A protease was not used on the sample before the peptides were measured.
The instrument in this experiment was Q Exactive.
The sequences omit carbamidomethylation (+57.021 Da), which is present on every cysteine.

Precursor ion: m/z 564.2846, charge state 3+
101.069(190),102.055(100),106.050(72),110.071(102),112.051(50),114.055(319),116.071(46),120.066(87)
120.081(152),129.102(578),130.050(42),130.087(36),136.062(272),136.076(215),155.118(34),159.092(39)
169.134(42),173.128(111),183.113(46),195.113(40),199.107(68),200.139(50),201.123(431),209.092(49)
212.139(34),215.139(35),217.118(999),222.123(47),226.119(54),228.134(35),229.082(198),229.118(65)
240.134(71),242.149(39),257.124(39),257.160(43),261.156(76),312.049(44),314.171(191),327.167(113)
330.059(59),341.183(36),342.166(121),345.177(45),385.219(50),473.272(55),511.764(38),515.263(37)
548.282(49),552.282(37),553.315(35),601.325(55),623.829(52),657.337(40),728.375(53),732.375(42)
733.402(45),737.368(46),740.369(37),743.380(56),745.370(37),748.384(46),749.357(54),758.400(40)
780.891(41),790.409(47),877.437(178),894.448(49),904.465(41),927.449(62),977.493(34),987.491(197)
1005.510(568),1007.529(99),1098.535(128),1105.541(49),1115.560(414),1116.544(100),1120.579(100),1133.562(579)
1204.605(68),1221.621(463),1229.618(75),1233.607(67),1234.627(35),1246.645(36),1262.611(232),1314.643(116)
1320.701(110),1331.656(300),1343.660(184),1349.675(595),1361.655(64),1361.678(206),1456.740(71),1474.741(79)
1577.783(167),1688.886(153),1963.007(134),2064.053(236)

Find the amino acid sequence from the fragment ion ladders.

The neutral mass calculated from the precursor m/z 564.2846 and charge 3+ is 1689.832 Da.

Beginning at water plus a proton (19.018), read the y ions from the C-terminus:
y1 120.066: +101.048 = T
y2 217.118: +97.052 = P
y3 345.177: +128.059 = Q
y4 473.272: +128.095 = K
y5 601.325: +128.053 = Q
y? 1120.579: +519.254 = unidentified residues
y? 1221.621: +101.042 = T
y? 1349.675: +128.054 = Q
y? 1577.783: +228.108 = a gap consistent with D + L/I, or E + V, or M + P
MH+ exceeds the last y ion by 113.06, corresponding to A with the terminal +42.01

b series, N-terminal residue first, counted from a proton (1.007):
b1 114.055: +113.048 = A with the terminal +42.01
b2 229.082: +115.027 = D
b3 342.166: +113.084 = L/I
b? 927.449: +585.283 = unidentified residues
b? 1474.741: +547.292 = unidentified residues
Step from the last b ion to MH+ less water: 198.09 = a gap consistent with P + T

Across the two ladders, b 927.449 to the complement of y 1120.579: 356.18 = unidentified residues
Across the two ladders, b 927.449 to the complement of y 601.325: 163.07 = Y

That gives [Acetyl]-ADLQT<gap 356.18>YQKQPT; these steps do not settle the rest. L = Leu or Ile.

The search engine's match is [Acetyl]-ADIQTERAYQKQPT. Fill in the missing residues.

356.18 = ERA (calculated 356.181)
Peptide mass: 1689.832 Da (calculated).

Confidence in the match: 99%
Labelled peaks: 217.118 is y2; 1349.675 is y11; 1221.621 is y10; 114.055 is b1; 1331.656 is y11-18; 136.076 is immonium Y; 229.082 is b2; 314.171 is a3; 1577.783 is y13; 342.166 is b3; 327.167 is y3-18; 1120.579 is y9; 102.055 is y1-18; 120.066 is y1; 1474.741 is b12; 1456.740 is b12-18; 199.107 is y2-18; 1204.605 is y10-17; 927.449 is b8; 601.325 is y5; 473.272 is y4; 385.219 is internal-QKQ; 548.282 is internal-YQKQ; 345.177 is y3; 780.891 is y13-17^2; 552.282 is y9-17^2; 228.134 is y4-18^2